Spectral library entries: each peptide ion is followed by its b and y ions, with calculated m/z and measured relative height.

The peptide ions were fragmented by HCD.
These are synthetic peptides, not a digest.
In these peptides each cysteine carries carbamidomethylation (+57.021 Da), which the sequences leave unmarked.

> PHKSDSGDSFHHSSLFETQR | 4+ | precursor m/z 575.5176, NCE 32
175.119 15 y(1)
235.119 48 b(2)
283.140 18 b(5)(2+)
303.178 9 y(2)
326.656 3 b(6)(2+)
340.672 16 y(5)(2+)
355.167 6 b(7)(2+)
363.214 4 b(3)
404.225 70 y(3)
412.680 14 b(8)(2+)
444.862 10 b(12)(3+)
456.196 4 b(9)(2+)
473.873 17 b(13)(3+)
502.883 18 b(14)(3+)
533.268 100 y(4)
540.578 2 b(15)(3+)
552.775 18 y(9)(2+)
565.273 8 b(5)
598.260 25 b(11)(2+)
621.305 12 y(10)(2+)
652.305 2 b(6)
666.789 8 b(12)(2+)
680.336 93 y(5)
688.984 6 y(18)(3+)
694.839 3 y(11)(2+)
710.305 9 b(13)(2+)
734.670 28 y(19)(3+)
738.355 20 y(12)(2+)
753.821 29 b(14)(2+)
793.420 19 y(6)
795.868 12 y(13)(2+)
810.363 31 b(15)(2+)
824.353 18 b(8)
867.895 13 y(15)(2+)
880.452 25 y(7)
883.898 4 b(16)(2+)
967.484 30 y(8)
968.925 11 y(17)(2+)
1058.454 3 b(10)
1104.543 10 y(9)
1195.513 3 b(11)

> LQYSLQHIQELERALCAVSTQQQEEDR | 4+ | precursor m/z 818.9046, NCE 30
175.119 27 y(1)
242.150 100 b(2)
290.146 17 y(2)
338.648 1 y(5)(2+)
402.678 3 y(6)(2+)
405.213 8 b(3)
419.188 17 y(3)
435.727 1 b(7)(2+)
466.707 3 y(7)(2+)
492.245 6 b(4)
517.231 4 y(8)(2+)
548.231 33 y(4)
560.747 4 y(9)(2+)
605.329 3 b(5)
661.675 9 b(16)(3+)
676.290 50 y(5)
685.354 3 b(17)(3+)
733.388 4 b(6)
804.348 62 y(6)
847.410 8 y(21)(3+)
855.452 10 b(14)(2+)
866.443 4 b(22)(3+)
870.447 9 b(7)
895.926 5 y(15)(2+)
911.994 14 b(15)(2+)
932.407 27 y(7)
956.802 6 y(24)(3+)
960.447 4 y(16)(2+)
983.531 8 b(8)
992.009 28 b(16)(2+)
1011.156 58 y(25)(3+)
1016.989 5 y(17)(2+)
1027.528 59 b(17)(2+)
1033.454 23 y(8)
1077.062 33 b(18)(2+)
1081.511 8 y(18)(2+)
1111.589 15 b(9)
1120.487 49 y(9)
1145.540 22 y(19)(2+)
1202.082 13 y(20)(2+)
1219.555 5 y(10)
1235.131 4 b(21)(2+)
1240.632 3 b(10)
1270.612 10 y(21)(2+)
1290.592 3 y(11)
1334.641 3 y(22)(2+)
1450.623 3 y(12)

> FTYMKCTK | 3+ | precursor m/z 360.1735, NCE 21
147.113 2 y(1)
248.160 1 y(2)
249.123 6 b(2)
334.167 5 y(5)(2+)
408.191 7 y(3)
415.699 50 y(6)(2+)
466.222 100 y(7)(2+)
536.286 11 y(4)
667.327 22 y(5)
830.390 1 y(6)

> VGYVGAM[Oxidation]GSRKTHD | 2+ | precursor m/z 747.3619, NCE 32
157.097 8 b(2)
271.104 29 y(2)
320.160 100 b(3)
372.151 17 y(3)
419.229 11 b(4)
538.251 32 y(10)(2+)
587.785 56 y(11)(2+)
669.317 29 y(12)(2+)
680.843 39 b(13)(2+)
697.828 29 y(13)(2+)
743.379 11 y(6)
800.401 24 y(7)
947.436 19 y(8)
1018.473 13 y(9)
1075.495 79 y(10)
1223.620 13 b(12)

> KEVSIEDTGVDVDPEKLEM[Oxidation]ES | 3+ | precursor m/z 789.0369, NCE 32
106.050 24 y(1)
235.092 13 y(2)
258.145 21 b(2)
357.213 34 b(3)
382.128 24 y(3)
451.727 5 b(8)(2+)
489.726 46 y(8)(2+)
557.329 39 b(5)
587.285 12 b(11)(2+)
624.255 8 y(5)
686.372 30 b(6)
752.349 22 y(6)
801.399 35 b(7)
881.392 8 y(7)
902.447 13 b(8)
959.468 58 b(9)
961.433 14 y(17)(2+)
978.445 100 y(8)
1058.536 26 b(10)
1093.472 37 y(9)
1173.563 51 b(11)
1192.540 6 y(10)
1307.567 8 y(11)
1387.659 8 b(13)

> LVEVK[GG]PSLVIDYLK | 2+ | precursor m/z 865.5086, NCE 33
147.113 4 y(1)
213.160 20 b(2)
260.197 3 y(2)
342.202 27 b(3)
423.260 6 y(3)
441.271 6 b(4)
524.308 1 y(9)(2+)
538.287 9 y(4)
645.377 11 y(10)(2+)
651.371 10 y(5)
683.409 9 b(5)
694.911 2 y(11)(2+)
750.440 8 y(6)
759.432 1 y(12)(2+)
863.524 2 y(7)
867.493 4 b(7)
950.556 5 y(8)
1047.609 100 y(9)
1289.746 17 y(10)
1388.815 4 y(11)
1517.857 4 y(12)

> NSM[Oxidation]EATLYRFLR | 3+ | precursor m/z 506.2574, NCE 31
175.119 10 y(1)
202.082 8 b(2)
288.203 1 y(2)
296.190 1 y(4)(2+)
349.118 3 b(3)
377.722 4 y(5)(2+)
434.264 5 y(6)(2+)
435.271 2 y(3)
484.787 24 y(7)(2+)
520.306 54 y(8)(2+)
584.827 100 y(9)(2+)
658.345 41 y(10)(2+)
701.861 19 y(11)(2+)

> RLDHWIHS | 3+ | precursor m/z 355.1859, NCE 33
106.050 17 y(1)
243.109 36 y(2)
261.643 11 b(4)(2+)
270.192 8 b(2)
354.682 10 b(5)(2+)
356.193 4 y(3)
385.219 100 b(3)
522.278 64 b(4)
542.272 3 y(4)
708.358 11 b(5)
821.442 3 b(6)

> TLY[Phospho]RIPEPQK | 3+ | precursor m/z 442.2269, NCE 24
147.113 8 y(1)
215.139 11 b(2)
299.663 10 y(5)(2+)
307.639 2 b(4)(2+)
364.181 8 b(5)(2+)
372.224 21 y(3)
412.707 2 b(6)(2+)
477.228 8 b(7)(2+)
525.755 2 b(8)(2+)
555.771 100 y(8)(2+)
589.784 1 b(9)(2+)
598.320 23 y(5)
612.313 38 y(9)(2+)
614.270 3 b(4)
727.354 6 b(5)
953.449 5 b(7)

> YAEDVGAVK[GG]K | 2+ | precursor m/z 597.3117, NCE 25
147.113 22 y(1)
235.108 40 b(2)
364.150 15 b(3)
389.251 14 y(2)
479.177 24 b(4)
480.261 13 y(8)(2+)
488.319 8 y(3)
515.780 10 y(9)(2+)
559.356 10 y(4)
578.246 15 b(5)
616.378 100 y(5)
715.446 17 y(6)
805.373 7 b(8)
830.473 40 y(7)
959.516 52 y(8)
1030.553 14 y(9)
1047.510 11 b(9)

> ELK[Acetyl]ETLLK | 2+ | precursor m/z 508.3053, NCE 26
147.113 41 y(1)
243.134 6 b(2)
260.197 33 y(2)
373.281 16 y(3)
387.242 59 y(6)(2+)
413.239 6 b(3)
443.784 13 y(7)(2+)
474.329 46 y(4)
603.371 100 y(5)
773.477 52 y(6)
886.561 2 y(7)

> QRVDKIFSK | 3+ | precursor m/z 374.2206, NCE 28
147.113 33 y(1)
191.110 1 y(3)(2+)
234.145 59 y(2)
247.652 9 y(4)(2+)
250.135 1 b(4)(2+)
285.167 10 b(2)
311.700 7 y(5)(2+)
314.182 5 b(5)(2+)
369.213 5 y(6)(2+)
370.724 22 b(6)(2+)
381.213 100 y(3)
384.235 6 b(3)
418.747 2 y(7)(2+)
444.259 6 b(7)(2+)
487.775 8 b(8)(2+)
494.297 35 y(4)
499.262 61 b(4)
622.392 4 y(5)
627.357 67 b(5)
737.419 2 y(6)
740.441 5 b(6)

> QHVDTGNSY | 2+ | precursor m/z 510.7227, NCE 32
182.081 100 y(1)
266.125 25 b(2)
269.113 60 y(2)
291.138 1 b(5)(2+)
319.648 2 b(6)(2+)
365.193 26 b(3)
376.670 3 b(7)(2+)
420.186 2 b(8)(2+)
480.220 9 b(4)
581.268 11 b(5)
638.289 34 b(6)
752.332 28 b(7)
839.364 14 b(8)